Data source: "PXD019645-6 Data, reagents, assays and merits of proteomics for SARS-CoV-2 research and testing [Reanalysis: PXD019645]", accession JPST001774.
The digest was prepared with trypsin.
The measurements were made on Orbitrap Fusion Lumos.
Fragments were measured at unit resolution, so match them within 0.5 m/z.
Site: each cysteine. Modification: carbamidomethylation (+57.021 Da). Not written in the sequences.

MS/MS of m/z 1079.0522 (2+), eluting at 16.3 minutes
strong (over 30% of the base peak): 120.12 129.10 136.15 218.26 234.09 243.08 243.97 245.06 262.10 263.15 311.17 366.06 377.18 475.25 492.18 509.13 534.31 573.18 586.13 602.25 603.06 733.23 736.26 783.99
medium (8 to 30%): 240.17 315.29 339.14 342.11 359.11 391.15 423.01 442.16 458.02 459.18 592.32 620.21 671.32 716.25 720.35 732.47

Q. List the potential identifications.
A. NFDDQLKFVSNLYNQLAK - almost certain, 99%

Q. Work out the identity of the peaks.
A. 218.26 (y2) | 573.18 (y5) | 736.26 (y6) | 262.10 (b2) | 377.18 (b3) | 492.18 (b4) | 620.21 (b5) | 733.23 (b6) | 129.10 (y1-H2O) | 442.16 (y4-NH3) | 245.06 (b2-NH3) | 359.11 (b3-H2O) | 602.25 (b5-H2O) | 716.25 (b6-NH3) | 234.09 (a2) | 592.32 (a5) | 120.12 (imm(F)) | 136.15 (imm(Y))

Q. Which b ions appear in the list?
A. b2, b3, b4, b5 and b6.